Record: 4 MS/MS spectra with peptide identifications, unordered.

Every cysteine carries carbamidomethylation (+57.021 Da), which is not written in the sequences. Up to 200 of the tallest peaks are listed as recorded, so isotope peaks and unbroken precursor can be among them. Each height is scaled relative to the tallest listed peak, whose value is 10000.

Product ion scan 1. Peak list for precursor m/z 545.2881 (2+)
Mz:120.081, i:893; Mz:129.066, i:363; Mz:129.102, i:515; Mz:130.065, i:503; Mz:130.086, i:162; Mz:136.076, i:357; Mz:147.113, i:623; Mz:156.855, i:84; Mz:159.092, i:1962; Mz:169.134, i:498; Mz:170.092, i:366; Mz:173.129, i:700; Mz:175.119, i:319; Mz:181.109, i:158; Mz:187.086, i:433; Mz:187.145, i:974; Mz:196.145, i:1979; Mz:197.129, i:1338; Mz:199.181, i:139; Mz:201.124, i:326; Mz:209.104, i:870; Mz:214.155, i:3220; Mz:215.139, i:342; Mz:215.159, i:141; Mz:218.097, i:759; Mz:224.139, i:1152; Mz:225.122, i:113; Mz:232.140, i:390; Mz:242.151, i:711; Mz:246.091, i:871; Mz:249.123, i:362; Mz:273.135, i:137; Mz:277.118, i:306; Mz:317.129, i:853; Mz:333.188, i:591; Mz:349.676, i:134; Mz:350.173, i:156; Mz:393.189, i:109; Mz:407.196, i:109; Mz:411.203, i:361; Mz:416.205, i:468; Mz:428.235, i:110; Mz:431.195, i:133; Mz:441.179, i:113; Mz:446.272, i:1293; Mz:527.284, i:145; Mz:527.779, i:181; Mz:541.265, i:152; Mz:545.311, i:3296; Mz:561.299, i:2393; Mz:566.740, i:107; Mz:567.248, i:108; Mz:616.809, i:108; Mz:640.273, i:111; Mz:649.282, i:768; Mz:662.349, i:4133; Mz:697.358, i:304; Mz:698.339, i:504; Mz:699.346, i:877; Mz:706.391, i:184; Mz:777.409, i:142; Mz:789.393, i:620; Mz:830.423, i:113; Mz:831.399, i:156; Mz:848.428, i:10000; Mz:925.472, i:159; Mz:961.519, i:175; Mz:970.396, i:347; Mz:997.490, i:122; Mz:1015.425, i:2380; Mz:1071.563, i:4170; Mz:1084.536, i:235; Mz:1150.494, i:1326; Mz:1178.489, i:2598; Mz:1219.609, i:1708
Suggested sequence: QIWTDLTGR (99%)
Calculated mass: 1088.5615 Da; Intensity explained: 48%
Assignments:
159.092 immonium W
175.119 y1+
187.145 int. LT-CO
197.129 int. LT-H2O
214.155 a2+
215.139 int. LT
215.159 a2+ iso1
224.139 b2-H2O+
225.122 b2-NH3+
232.140 y2+
242.151 b2+
333.188 y3+
411.203 b3-NH3+
416.205 y7-NH3++
428.235 b3+
446.272 y4+
561.299 y5+
662.349 y6+
830.423 y7-H2O+
831.399 y7-NH3+
848.428 y7+
961.519 y8+

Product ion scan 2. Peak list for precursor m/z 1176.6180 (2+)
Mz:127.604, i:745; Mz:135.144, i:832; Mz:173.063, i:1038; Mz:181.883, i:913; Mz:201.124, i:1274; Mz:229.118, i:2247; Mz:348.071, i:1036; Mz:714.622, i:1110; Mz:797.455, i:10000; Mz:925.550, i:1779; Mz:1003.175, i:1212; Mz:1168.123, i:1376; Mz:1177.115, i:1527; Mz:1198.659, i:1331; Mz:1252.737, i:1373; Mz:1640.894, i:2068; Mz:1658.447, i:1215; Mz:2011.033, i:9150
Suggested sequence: DLLPDSATTADDVLKPTNPAAVK (90%)
Calculated mass: 2351.2220 Da; Intensity explained: 73%; Protein's organism: Trichoplusia ni
Assignments:
201.124 a2+
229.118 b2+
797.455 y8+
925.550 y9+
1168.123 p-NH3++
1252.737 y12+
1640.894 y16+
2011.033 y20+

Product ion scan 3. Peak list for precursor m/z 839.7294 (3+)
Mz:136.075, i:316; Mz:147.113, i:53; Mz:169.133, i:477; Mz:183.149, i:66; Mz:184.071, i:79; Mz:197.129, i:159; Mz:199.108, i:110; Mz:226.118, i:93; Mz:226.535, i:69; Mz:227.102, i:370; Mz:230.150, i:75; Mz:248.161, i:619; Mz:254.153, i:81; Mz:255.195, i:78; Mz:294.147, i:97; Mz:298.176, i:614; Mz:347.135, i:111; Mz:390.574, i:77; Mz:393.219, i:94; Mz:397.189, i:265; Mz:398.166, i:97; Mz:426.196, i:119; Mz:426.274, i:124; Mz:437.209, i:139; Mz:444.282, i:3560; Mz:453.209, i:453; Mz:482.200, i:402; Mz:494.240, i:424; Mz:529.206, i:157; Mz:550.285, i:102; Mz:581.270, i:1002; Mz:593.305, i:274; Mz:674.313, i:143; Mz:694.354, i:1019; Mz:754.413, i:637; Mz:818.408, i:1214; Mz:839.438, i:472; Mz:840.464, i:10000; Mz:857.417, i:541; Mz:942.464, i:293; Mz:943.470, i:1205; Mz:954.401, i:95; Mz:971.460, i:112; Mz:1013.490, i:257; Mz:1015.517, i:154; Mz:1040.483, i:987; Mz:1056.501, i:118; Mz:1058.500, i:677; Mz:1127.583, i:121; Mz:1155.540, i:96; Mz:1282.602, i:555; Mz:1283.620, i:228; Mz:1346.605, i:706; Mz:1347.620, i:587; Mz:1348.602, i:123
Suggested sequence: GSHEAVLYNSIPENGMPQAEVM(+15.99)K (99%)
Calculated mass: 2516.1676 Da; Intensity explained: 33%; Protein's organism: Trichoplusia ni
Assignments:
136.075 immonium Y
147.113 y1+
230.150 y2-CH4SO+
294.147 y2+
298.176 int. SIP
393.219 y3+
398.166 int. PENG
426.196 int. PQAE
482.200 b5+
529.206 int. PENGM
581.270 b6+
593.305 y5+
694.354 b7+
754.413 y7-CH4SO+
818.408 y7+
857.417 b8+
943.470 a9+
971.460 b9+
1040.483 b10-H2O+
1058.500 b10+
1346.605 y12+

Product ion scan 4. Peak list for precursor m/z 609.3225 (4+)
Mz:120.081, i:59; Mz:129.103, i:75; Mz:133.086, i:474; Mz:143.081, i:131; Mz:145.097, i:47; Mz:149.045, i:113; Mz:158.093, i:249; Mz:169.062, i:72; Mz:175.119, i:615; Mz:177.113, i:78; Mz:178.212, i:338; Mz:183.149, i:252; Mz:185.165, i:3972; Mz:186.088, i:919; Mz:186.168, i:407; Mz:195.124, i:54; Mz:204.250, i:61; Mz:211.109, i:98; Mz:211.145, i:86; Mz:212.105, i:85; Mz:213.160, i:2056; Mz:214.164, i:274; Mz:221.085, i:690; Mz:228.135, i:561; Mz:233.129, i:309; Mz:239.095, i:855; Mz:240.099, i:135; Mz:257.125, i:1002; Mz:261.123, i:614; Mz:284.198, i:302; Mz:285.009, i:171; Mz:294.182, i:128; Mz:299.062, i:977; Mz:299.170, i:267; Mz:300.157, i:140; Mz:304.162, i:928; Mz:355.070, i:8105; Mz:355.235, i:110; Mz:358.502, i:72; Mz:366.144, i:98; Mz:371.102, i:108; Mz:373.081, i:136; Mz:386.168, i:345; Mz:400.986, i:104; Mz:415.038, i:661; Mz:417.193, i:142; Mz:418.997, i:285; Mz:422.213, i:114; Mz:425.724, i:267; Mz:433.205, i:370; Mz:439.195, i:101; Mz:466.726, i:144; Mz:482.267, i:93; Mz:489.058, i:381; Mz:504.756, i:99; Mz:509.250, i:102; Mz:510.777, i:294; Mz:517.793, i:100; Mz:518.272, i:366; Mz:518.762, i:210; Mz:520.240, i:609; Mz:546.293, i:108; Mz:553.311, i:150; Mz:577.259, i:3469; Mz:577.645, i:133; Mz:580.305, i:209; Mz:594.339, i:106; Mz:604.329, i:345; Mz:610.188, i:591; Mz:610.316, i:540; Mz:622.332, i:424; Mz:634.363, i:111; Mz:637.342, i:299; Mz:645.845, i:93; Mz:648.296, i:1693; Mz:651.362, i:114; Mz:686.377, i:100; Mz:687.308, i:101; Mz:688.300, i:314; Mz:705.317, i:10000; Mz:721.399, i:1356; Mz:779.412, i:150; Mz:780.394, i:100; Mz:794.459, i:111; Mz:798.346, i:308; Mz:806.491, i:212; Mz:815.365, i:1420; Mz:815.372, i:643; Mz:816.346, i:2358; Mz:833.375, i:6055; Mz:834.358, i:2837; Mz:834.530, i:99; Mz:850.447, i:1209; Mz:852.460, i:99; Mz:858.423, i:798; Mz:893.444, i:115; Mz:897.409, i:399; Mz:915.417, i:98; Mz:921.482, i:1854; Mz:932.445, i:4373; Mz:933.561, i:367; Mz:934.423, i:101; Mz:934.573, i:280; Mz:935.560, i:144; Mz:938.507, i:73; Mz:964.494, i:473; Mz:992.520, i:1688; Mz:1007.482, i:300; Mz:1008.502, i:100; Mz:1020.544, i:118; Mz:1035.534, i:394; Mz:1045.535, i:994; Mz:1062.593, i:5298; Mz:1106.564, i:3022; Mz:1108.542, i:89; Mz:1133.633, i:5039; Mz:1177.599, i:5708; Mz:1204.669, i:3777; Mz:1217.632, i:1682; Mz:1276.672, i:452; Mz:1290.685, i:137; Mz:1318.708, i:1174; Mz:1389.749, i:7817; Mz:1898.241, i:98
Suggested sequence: LVAAAAHSLVEAANALVQGAGSEER (99%)
Calculated mass: 2433.2612 Da; Intensity explained: 62%
Assignments:
143.081 int. AA
158.093 y1-NH3+
175.119 y1+
185.165 a2+
186.088 int. AN
186.168 a2+ iso1
213.160 b2+
214.164 b2+ iso1
228.135 int. VQ
257.125 int. AAN
284.198 b3+
299.170 int. NAL
300.157 int. VEA
304.162 y2+
355.235 b4+
386.168 int. EAAN
417.193 y8++
433.205 y3+
466.726 y9++
520.240 y4+
577.259 y5+
634.363 b7+
648.296 y6+
686.377 b15-H2O++
687.308 y7-H2O+
705.317 y7+
721.399 b8+
815.365 y8-H2O+
816.346 y8-NH3+
833.375 y8+
915.417 y9-NH3+
932.445 y9+
933.561 b10+
934.573 b10+ iso1
1045.535 y10+
1062.593 b11+
1133.633 b12+
1204.669 b13+
1217.632 p++
1318.708 b14+
1389.749 b15+

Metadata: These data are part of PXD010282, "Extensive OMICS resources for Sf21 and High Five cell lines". Species listed for the study: Spodoptera frugiperda and Trichoplusia ni. Proteins were digested with trypsin. Peaks come from MaxQuant's processed lists, in which most multiply charged fragments are given as 1+.